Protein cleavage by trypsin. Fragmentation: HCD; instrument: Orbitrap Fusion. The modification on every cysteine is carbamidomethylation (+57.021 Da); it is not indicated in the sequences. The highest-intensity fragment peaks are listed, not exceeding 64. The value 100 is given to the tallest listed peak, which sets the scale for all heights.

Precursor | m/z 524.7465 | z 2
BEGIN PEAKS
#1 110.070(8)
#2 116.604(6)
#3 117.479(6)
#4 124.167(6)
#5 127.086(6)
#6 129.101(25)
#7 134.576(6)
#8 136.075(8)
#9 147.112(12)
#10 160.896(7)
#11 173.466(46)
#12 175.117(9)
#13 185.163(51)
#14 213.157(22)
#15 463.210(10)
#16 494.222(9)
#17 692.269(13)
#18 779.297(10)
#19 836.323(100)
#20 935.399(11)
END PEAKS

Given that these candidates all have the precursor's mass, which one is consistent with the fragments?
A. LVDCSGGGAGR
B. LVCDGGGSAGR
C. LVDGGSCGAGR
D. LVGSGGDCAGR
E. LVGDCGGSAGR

It's D: LVGSGGDCAGR.

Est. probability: 99%
Ion assignments: 175.117: y1 | 463.210: y4 | 692.269: y7 | 779.297: y8 | 836.323: y9 | 935.399: y10 | 213.157: b2 | 185.163: a2